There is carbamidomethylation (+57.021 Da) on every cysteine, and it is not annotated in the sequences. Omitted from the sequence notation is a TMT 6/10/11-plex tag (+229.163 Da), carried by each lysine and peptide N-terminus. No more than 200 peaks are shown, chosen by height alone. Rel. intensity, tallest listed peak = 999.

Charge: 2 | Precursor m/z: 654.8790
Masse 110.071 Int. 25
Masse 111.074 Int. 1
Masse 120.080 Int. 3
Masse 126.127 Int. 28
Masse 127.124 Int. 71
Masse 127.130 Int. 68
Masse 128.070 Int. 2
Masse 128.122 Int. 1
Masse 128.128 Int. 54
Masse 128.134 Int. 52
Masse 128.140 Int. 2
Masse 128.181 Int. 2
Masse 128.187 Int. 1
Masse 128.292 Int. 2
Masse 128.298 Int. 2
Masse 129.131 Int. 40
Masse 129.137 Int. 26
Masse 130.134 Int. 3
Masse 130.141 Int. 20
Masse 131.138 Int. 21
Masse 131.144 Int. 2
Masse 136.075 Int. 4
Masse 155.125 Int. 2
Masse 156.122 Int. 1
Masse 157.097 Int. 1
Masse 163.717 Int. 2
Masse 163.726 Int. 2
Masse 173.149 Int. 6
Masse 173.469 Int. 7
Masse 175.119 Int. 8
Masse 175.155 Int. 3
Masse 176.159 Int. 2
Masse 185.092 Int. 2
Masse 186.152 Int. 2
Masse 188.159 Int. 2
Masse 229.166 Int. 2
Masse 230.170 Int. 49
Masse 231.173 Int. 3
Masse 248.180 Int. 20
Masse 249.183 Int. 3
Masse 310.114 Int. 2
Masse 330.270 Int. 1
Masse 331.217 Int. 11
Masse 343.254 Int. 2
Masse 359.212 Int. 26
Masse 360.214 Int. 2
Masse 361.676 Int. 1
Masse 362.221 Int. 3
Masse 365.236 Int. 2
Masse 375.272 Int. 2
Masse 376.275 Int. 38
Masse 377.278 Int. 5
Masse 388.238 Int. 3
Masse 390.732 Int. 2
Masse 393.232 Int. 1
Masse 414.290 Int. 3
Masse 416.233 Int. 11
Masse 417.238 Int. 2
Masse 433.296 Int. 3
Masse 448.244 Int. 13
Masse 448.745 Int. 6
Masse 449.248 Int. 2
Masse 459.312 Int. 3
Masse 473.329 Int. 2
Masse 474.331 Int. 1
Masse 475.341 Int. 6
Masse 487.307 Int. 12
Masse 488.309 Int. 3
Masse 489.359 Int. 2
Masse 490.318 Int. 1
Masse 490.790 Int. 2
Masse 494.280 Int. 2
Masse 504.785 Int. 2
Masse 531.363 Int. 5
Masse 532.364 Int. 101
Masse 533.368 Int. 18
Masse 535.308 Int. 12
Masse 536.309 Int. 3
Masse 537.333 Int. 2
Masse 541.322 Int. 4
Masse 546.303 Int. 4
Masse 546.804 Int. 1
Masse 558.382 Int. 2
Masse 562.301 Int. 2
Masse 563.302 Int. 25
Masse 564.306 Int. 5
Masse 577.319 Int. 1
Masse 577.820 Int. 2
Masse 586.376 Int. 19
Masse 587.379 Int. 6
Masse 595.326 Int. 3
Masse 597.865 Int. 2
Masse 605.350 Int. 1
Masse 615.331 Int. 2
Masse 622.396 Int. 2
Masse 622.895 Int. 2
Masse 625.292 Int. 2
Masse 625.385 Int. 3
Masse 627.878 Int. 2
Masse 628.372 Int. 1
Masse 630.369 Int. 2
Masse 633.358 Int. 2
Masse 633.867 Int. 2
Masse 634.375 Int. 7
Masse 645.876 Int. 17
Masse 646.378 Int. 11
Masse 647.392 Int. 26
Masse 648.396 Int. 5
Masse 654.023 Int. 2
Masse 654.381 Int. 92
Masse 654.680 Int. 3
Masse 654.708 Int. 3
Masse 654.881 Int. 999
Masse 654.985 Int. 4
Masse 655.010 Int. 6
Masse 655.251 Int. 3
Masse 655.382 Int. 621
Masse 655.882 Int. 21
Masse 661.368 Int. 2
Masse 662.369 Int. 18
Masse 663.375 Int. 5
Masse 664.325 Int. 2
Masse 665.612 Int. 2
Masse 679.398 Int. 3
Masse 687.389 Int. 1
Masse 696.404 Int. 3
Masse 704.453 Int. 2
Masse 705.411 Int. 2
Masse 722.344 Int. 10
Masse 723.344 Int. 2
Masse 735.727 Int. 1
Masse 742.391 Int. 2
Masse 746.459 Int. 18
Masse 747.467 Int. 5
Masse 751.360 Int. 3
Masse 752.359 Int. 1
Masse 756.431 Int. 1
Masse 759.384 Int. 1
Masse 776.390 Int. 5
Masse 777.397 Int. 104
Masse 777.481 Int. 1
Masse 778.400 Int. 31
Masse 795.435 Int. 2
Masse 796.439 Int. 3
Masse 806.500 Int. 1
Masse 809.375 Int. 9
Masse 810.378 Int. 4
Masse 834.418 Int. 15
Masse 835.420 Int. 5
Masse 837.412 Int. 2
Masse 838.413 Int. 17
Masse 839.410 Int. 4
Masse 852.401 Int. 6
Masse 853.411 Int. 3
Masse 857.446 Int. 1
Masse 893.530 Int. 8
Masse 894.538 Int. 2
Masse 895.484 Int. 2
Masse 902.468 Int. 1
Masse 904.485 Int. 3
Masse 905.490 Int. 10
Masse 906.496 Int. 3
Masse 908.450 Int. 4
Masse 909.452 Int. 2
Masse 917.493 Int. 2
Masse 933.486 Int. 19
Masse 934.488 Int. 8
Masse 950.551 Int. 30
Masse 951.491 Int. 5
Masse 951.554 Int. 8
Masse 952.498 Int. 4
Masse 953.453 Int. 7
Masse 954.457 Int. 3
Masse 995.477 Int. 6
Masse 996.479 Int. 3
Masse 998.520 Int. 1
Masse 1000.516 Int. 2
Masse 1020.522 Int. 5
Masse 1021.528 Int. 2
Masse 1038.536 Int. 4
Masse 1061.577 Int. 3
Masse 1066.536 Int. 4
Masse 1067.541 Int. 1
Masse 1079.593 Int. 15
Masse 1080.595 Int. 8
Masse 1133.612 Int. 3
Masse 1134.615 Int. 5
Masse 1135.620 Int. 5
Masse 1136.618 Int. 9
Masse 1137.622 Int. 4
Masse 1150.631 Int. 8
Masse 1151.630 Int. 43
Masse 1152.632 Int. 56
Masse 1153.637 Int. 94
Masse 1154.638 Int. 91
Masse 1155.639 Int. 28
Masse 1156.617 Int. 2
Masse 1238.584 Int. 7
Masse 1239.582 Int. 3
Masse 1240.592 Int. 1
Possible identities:
* EGFVDGVK (near certain, 99%)
Formula: C54[13C]8H99N11[15N]2O17
Error: -4.3 ppm
Matched intensity: 57%
Taxon: Chaetomium thermophilum
Order taken from the database: none
Peaks accounted for: immonium F at 120.080, reporter at 126.127, reporter at 127.124, reporter at 127.130, reporter at 128.122, reporter at 128.128, reporter at 128.134, reporter at 128.140, reporter at 129.131, reporter at 129.137, reporter at 130.134, reporter at 130.141, reporter at 131.138, reporter at 131.144, internal GV at 157.097, intact tag at 230.170, intact tag iso1 at 231.173, a1 at 331.217, b1 at 359.212, b1 iso1 at 360.214, y1 at 376.275, y1 iso1 at 377.278, a2 at 388.238, b2 at 416.233, b2 iso1 at 417.238, y2 at 475.341, y3 at 532.364, y3 iso1 at 533.368, a3 at 535.308, a3 iso1 at 536.309, b3 at 563.302, b3 iso1 at 564.306, y4-NH3 at 630.369, a4 at 634.375, p-H2O^2 at 645.876, p-H2O^2 iso1 at 646.378, y4 at 647.392, y4 iso1 at 648.396, p^2 at 654.881, b4 at 662.369, b4 iso1 at 663.375, y5 at 746.459, y5 iso1 at 747.467, b5-H2O at 759.384, b5 at 777.397, b5 iso1 at 778.400, b6 at 834.418, b6 iso1 at 835.420, y6 at 893.530, y6 iso1 at 894.538, a7 at 905.490, a7 iso1 at 906.496, b7 at 933.486, b7 iso1 at 934.488, y7 at 950.551, y7 iso1 at 951.554

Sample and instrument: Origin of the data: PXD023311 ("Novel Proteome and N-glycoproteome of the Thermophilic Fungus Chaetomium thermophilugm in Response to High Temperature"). Derived from Thermochaetoides thermophila. The sample: strain: CGMCC 3.17990; material: mycelium; medium: CCM medium; time: 3 days growth; temperature: 30, 50 and 55 °C mixed in one TMT set; fraction: 13. Proteolysis was carried out with trypsin. How were the spectra acquired? On Q Exactive Plus, using HCD.